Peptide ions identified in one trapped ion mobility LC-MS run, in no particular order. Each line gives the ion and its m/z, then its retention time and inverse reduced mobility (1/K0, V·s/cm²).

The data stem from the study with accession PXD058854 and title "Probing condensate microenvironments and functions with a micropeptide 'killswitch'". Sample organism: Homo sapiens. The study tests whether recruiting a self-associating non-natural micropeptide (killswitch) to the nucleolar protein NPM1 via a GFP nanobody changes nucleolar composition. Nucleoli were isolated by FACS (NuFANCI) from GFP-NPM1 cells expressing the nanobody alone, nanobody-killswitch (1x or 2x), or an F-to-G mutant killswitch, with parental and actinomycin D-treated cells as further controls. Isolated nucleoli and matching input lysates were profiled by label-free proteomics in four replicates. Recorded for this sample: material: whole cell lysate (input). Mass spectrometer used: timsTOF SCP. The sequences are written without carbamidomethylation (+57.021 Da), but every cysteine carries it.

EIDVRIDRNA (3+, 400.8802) RT 23.0 min; 1/K0 = 0.725
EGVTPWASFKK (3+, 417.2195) RT 30.8 min; 1/K0 = 0.734
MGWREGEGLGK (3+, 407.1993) RT 22.2 min; 1/K0 = 0.697
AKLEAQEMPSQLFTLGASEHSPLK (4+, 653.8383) RT 43.4 min; 1/K0 = 0.922
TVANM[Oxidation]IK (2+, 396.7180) RT 12.6 min; 1/K0 = 0.727
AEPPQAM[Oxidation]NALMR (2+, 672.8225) RT 32.7 min; 1/K0 = 0.966
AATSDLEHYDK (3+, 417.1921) RT 15.8 min; 1/K0 = 0.730
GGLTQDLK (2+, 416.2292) RT 19.2 min; 1/K0 = 0.762
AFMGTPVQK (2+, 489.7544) RT 22.5 min; 1/K0 = 0.822
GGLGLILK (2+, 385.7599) RT 38.2 min; 1/K0 = 0.736
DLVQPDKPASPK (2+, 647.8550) RT 16.8 min; 1/K0 = 0.954
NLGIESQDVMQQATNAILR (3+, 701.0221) RT 50.6 min; 1/K0 = 0.964
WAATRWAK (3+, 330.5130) RT 20.7 min; 1/K0 = 0.678
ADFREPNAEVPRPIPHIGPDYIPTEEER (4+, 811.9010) RT 38.5 min; 1/K0 = 1.025
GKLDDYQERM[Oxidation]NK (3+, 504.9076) RT 11.5 min; 1/K0 = 0.784
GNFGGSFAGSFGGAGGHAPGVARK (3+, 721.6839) RT 29.8 min; 1/K0 = 0.953
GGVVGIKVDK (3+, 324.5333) RT 19.5 min; 1/K0 = 0.709
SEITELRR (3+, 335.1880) RT 16.4 min; 1/K0 = 0.669
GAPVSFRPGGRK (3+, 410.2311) RT 15.0 min; 1/K0 = 0.699
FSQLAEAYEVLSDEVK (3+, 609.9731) RT 52.6 min; 1/K0 = 0.903
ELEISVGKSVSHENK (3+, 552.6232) RT 24.9 min; 1/K0 = 0.888
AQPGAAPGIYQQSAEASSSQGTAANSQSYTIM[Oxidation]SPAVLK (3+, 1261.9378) RT 38.4 min; 1/K0 = 1.198
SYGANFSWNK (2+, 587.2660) RT 29.7 min; 1/K0 = 0.892
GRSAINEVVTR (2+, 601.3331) RT 17.9 min; 1/K0 = 0.873
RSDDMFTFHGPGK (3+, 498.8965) RT 27.0 min; 1/K0 = 0.782
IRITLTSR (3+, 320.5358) RT 24.2 min; 1/K0 = 0.684
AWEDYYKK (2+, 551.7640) RT 20.9 min; 1/K0 = 0.878
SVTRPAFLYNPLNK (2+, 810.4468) RT 38.6 min; 1/K0 = 1.101
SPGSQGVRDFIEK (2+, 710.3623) RT 24.6 min; 1/K0 = 1.013
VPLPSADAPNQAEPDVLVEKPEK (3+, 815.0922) RT 35.6 min; 1/K0 = 1.022
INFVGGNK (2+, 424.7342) RT 21.1 min; 1/K0 = 0.750
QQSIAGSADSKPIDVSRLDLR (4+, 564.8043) RT 33.9 min; 1/K0 = 0.883
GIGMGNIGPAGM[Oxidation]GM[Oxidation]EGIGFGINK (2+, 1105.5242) RT 43.2 min; 1/K0 = 1.220
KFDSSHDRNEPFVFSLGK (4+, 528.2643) RT 35.3 min; 1/K0 = 0.829
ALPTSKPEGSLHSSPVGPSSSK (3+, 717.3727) RT 19.9 min; 1/K0 = 0.934
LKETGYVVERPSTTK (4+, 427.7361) RT 17.5 min; 1/K0 = 0.786
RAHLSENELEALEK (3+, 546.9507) RT 25.6 min; 1/K0 = 0.808
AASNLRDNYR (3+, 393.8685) RT 12.1 min; 1/K0 = 0.684
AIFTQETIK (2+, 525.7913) RT 28.4 min; 1/K0 = 0.839
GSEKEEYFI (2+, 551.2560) RT 32.0 min; 1/K0 = 0.881
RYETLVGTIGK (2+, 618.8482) RT 27.8 min; 1/K0 = 0.959
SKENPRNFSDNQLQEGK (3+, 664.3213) RT 15.5 min; 1/K0 = 0.842
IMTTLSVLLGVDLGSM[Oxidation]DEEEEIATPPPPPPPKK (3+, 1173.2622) RT 57.5 min; 1/K0 = 1.270
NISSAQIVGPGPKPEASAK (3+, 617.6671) RT 23.7 min; 1/K0 = 0.903
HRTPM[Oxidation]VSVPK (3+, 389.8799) RT 14.3 min; 1/K0 = 0.761
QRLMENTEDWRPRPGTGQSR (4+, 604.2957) RT 21.7 min; 1/K0 = 0.846
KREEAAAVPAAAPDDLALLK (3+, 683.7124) RT 36.9 min; 1/K0 = 0.873
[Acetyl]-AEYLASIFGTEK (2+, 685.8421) RT 62.5 min; 1/K0 = 1.000
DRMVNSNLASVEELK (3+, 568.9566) RT 32.6 min; 1/K0 = 0.844
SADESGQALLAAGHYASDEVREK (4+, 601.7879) RT 32.7 min; 1/K0 = 0.880
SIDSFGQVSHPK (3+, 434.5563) RT 21.3 min; 1/K0 = 0.757
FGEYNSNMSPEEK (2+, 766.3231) RT 21.9 min; 1/K0 = 1.007
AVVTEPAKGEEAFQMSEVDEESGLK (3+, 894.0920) RT 36.1 min; 1/K0 = 1.134
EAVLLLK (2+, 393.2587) RT 33.5 min; 1/K0 = 0.740
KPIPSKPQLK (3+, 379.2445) RT 13.5 min; 1/K0 = 0.730
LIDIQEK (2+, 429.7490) RT 21.1 min; 1/K0 = 0.777
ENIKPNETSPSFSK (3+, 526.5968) RT 18.5 min; 1/K0 = 0.845
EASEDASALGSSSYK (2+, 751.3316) RT 18.4 min; 1/K0 = 0.995
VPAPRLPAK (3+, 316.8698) RT 19.4 min; 1/K0 = 0.663
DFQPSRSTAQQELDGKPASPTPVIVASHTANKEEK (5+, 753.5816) RT 27.9 min; 1/K0 = 0.995
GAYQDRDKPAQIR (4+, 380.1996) RT 12.3 min; 1/K0 = 0.716
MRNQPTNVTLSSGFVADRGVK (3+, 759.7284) RT 29.1 min; 1/K0 = 1.034
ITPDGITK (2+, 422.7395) RT 17.5 min; 1/K0 = 0.749
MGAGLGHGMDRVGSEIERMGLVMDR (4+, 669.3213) RT 43.8 min; 1/K0 = 0.903
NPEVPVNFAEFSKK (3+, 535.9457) RT 37.3 min; 1/K0 = 0.828